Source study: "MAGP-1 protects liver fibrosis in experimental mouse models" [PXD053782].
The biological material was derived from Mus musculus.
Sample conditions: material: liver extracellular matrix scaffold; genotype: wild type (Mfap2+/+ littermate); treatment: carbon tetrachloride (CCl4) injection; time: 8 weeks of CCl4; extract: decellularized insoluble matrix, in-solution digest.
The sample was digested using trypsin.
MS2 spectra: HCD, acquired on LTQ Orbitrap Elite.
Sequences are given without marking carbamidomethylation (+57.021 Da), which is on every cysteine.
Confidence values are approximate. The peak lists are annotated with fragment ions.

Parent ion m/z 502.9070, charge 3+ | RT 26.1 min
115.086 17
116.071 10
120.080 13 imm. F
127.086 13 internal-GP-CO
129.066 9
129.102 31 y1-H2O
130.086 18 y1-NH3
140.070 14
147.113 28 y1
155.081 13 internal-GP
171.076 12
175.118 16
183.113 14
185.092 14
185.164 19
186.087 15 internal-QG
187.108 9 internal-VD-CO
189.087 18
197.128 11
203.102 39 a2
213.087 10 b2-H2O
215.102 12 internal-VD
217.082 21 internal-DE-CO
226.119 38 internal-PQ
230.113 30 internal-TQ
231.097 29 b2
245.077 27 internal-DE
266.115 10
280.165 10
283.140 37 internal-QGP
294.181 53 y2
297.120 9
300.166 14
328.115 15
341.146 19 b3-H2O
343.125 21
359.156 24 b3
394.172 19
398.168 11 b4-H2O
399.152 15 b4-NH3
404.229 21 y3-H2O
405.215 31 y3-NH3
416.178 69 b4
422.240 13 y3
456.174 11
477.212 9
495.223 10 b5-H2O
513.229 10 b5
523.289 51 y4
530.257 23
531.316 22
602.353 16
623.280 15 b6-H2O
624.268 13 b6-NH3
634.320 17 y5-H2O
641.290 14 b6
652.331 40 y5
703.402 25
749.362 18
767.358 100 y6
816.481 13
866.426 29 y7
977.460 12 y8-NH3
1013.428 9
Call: TEQGPQVDETQFK (prob. 99%)
Formula: C64H99N17O25
Theoretical neutral mass: 1505.6998 Da
Precursor error: -0.4 ppm
Explained intensity: 71%
Source protein: Aldehyde dehydrogenase, mitochondrial (Aldh2, P47738)
Residues: 358-370
Neutral mass: 1505.699 Da
Order not fixed by the main ion series: T1-E2